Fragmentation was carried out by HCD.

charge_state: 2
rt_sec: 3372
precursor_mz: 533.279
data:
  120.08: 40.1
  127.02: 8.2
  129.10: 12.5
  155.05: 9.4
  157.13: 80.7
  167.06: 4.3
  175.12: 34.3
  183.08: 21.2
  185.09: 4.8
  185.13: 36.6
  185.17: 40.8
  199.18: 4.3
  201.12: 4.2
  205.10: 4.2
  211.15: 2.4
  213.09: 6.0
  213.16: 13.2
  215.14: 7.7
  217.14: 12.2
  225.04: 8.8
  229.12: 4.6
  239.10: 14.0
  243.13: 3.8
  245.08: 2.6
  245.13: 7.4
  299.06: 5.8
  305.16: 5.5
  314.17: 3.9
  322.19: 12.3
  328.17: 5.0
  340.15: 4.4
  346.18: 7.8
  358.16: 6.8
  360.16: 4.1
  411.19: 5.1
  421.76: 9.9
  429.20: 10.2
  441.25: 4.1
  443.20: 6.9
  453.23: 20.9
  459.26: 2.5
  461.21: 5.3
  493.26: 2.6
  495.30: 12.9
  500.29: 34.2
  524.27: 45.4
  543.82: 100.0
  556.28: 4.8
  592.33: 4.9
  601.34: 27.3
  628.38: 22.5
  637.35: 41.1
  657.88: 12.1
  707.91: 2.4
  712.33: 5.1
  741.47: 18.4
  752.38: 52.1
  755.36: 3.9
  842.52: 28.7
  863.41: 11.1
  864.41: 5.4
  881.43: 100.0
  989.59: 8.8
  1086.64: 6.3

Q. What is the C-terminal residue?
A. Arginine, written R.

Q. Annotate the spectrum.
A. 120.08 [immonium F]; 157.13 [a2]; 175.12 [y1]; 185.13 [b2]; 201.12 [int DL-CO]; 215.14 [int LE-CO]; 229.12 [int DL]; 243.13 [int LE]; 245.08 [int ED]; 305.16 [y2-NH3]; 314.17 [b3]; 322.19 [y2]; 340.15 [int LED-H2O]; 358.16 [int LED]; 411.19 [b4-H2O]; 429.20 [b4]; 453.23 [y3]; 524.27 [y4]; 637.35 [y5]; 752.38 [y6]; 863.41 [y7-H2O]; 881.43 [y7]

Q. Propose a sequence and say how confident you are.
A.
#1 ALEDLAMFR (prob. 0.98)

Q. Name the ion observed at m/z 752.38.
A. The signal at m/z 752.38 is annotated y6: the last 6 residues (DLAMFR), charge 1+.